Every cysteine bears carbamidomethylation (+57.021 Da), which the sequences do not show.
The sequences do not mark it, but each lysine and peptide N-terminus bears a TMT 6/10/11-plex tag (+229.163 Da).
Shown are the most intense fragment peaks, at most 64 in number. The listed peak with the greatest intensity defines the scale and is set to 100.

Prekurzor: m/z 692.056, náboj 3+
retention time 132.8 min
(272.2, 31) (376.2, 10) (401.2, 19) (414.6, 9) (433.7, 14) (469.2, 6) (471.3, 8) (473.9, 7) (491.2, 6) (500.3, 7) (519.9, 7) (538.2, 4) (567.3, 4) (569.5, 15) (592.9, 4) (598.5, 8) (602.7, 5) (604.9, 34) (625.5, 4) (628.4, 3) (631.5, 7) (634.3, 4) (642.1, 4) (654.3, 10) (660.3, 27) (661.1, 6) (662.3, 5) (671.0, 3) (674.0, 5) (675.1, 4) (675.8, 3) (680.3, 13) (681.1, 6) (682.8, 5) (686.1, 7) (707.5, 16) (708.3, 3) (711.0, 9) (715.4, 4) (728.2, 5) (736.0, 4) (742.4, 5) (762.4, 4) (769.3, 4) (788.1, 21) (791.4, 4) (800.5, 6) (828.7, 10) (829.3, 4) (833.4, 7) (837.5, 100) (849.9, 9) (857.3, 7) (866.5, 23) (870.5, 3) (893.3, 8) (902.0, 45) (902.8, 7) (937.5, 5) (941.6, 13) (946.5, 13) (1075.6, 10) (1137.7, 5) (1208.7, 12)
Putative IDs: {"AREEIIPVAPDYDK": 0.99}
Modifications: only the fixed ones
Formula: C88[13C]8H154N20[15N]2O28
Explained intensity: 31%
Cleavages seen: 8 of 13
Protein: Medium-chain specific acyl-CoA dehydrogenase, mitochondrial (Acadm, P08503)
Taxon: Rattus norvegicus
Precursor neutral mass: 2073.146 Da
Cleavage: one end was not made by the enzyme
Explained peaks: 376.2 y1 | 433.7 y5^2 | 469.2 y6^2 | 471.3 b6^2 | 491.2 y2 | 519.9 b7^2 | 567.3 y8^2 | 569.5 b8^2 | 604.9 b9^2 | 654.3 y3 | 680.3 y10^2 | 711.0 b11^2 | 715.4 b4 | 849.9 b13^2 | 866.5 y5 | 937.5 y6 | 941.6 b6 | 1137.7 b8 | 1208.7 b9

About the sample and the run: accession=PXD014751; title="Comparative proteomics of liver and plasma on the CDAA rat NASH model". Species: Rattus norvegicus. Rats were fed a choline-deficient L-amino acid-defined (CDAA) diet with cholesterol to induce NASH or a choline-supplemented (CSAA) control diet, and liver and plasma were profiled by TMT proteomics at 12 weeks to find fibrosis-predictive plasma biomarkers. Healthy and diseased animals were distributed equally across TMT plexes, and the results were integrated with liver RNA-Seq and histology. Conditions of this sample: strain: Han Wistar (RjHan:WI); time: 12 weeks on diet; diet: CDAA and CSAA animals mixed in one TMT plex. Digestion protease: trypsin. MS2 spectra: CID, acquired on Orbitrap Fusion Lumos. Fragment tolerance: 0.5 m/z.